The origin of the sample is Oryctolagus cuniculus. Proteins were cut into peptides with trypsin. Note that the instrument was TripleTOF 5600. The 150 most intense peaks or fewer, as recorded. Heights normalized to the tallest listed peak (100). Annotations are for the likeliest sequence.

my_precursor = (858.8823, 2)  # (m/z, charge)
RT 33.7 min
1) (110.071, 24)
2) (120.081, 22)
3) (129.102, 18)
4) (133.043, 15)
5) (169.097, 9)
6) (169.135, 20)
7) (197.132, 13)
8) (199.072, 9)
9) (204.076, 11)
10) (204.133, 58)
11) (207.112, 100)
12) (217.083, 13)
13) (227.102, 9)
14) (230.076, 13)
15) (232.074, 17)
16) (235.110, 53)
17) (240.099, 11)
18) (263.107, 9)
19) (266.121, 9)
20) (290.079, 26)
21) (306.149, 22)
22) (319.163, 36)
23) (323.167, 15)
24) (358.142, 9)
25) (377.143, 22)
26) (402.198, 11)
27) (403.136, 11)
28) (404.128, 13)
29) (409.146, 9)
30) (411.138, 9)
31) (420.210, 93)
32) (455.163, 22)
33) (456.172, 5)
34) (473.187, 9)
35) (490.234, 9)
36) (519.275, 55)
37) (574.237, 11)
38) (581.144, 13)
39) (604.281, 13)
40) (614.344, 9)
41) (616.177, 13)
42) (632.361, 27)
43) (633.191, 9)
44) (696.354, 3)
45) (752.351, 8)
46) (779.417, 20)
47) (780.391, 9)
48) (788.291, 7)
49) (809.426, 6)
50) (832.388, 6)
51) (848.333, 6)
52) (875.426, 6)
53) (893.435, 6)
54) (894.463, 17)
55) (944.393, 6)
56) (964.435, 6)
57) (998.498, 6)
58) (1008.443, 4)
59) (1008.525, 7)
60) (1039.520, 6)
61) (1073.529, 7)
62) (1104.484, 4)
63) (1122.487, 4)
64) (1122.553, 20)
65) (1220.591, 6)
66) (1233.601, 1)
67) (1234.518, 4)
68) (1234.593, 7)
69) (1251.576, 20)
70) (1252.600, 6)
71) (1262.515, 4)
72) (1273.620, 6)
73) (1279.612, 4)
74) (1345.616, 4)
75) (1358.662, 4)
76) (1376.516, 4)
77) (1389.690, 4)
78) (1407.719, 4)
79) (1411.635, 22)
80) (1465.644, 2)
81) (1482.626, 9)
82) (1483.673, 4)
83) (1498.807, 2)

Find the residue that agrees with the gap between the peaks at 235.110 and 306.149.
The gap amounts to 71.039; the matching residue is alanine (A) at residue mass 71.037.

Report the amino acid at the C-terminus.
K (lysine).

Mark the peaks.
120.081 -> imm. F, 129.102 -> y(1)-H2O+, 133.043 -> imm. C(cam), 199.072 -> internal TD-H2O, 204.133 -> y(2)+, 207.112 -> a(2)+, 217.083 -> internal TD, 230.076 -> internal ND, 232.074 -> internal AC[Carbamidomethyl], 235.110 -> b(2)+, 290.079 -> internal C[Carbamidomethyl]E, 306.149 -> b(3)+, 319.163 -> y(3)+, 402.198 -> y(4)-H2O+, 420.210 -> y(4)+, 490.234 -> internal NDFL, 519.275 -> y(5)+, 614.344 -> y(6)-H2O+, 632.361 -> y(6)+, 779.417 -> y(7)+, 894.463 -> y(8)+, 1122.553 -> y(10)+, 1233.601 -> y(11)-H2O+, 1251.576 -> y(11)+, 1411.635 -> y(12)+, 1465.644 -> y(13)-NH3+, 1482.626 -> y(13)+

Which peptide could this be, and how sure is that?
SFAC[Carbamidomethyl]ENNDFLVTDGK
Match probability: 99%
Alternatives: nothing close

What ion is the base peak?
The signal at m/z 207.112 corresponds to a(2)+, namely the first 2 residues (SF), charge 1+, minus CO.

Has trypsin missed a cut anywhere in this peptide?
There are none.